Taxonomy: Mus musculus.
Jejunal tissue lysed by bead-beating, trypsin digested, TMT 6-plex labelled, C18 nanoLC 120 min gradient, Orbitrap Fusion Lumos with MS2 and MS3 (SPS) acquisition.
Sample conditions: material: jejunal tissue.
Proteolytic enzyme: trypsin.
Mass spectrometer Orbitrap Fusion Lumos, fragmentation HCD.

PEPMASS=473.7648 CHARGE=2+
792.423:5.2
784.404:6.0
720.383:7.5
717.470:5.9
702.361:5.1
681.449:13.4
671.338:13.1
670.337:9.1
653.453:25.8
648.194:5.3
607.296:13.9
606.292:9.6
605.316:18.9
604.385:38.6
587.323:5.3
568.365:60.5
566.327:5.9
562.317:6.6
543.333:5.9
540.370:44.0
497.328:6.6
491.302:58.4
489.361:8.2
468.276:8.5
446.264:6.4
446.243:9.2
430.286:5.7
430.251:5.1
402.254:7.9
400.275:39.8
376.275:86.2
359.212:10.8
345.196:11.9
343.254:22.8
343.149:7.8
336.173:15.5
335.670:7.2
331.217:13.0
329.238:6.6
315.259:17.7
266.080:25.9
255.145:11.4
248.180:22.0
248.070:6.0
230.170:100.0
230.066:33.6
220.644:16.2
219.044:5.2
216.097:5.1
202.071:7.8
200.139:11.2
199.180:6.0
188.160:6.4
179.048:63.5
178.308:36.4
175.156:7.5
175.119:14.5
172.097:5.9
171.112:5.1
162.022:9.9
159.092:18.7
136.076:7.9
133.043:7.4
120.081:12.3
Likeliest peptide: [TMT6plex]-IGPALSC[Carbamidomethyl]
Conf.: uncertain
Other candidates: [TMT6plex]-LGPALSC[Carbamidomethyl], uncertain
The sequence fits with Ile and with Leu.
Explained peaks (top candidate): 230.170: cleaved tag | 179.048: y1 | 568.365: b4 | 540.370: a4 | 400.275: b2 | 266.080: y2 | 653.453: a5 | 343.254: b1 | 315.259: a1 | 681.449: b5 | 133.043: Imm-C(cam) | 497.328: b3 | 248.070: y2-H2O